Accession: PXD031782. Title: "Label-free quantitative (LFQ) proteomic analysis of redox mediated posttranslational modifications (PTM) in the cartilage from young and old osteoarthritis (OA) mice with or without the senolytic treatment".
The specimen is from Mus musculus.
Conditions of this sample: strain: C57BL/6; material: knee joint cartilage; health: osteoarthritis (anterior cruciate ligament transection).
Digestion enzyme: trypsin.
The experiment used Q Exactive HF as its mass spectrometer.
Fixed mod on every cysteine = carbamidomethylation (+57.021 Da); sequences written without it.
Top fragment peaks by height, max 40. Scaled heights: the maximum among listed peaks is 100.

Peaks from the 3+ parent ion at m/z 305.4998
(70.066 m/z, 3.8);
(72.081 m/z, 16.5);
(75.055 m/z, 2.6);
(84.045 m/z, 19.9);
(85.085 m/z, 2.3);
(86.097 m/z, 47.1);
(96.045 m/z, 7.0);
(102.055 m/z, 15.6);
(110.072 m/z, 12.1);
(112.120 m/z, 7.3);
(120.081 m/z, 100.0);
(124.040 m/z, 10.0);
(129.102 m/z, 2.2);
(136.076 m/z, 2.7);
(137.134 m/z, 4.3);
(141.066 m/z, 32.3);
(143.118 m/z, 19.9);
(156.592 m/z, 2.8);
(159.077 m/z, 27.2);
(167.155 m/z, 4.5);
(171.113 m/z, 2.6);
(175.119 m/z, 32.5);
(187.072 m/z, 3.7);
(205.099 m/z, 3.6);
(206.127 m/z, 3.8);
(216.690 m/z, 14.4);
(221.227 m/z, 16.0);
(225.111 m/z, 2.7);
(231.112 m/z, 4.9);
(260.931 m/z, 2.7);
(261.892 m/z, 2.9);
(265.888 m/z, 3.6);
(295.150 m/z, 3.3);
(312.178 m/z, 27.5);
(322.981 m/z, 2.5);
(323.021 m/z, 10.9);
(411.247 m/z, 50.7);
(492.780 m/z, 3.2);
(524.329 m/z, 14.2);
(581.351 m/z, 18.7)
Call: GEFGIVHR - secure
Chemical formula: C41H63N13O11; Theoretical neutral mass: 913.4770 Da; Precursor error: +0.6 ppm; Matched intensity: 75%
Peak assignments:
ion	m/z
immonium V	72.081
immonium E-H2O	84.045
immonium L/I	86.097
immonium E	102.055
immonium H	110.072
immonium F	120.081
internal-GI-CO	143.118
y2(2+)	156.592
a2	159.077
internal-GI	171.113
y1	175.119
b2	187.072
internal-FG	205.099
y3(2+)	206.127
y2-NH3	295.150
y2	312.178
y3	411.247
y4	524.329
y5	581.351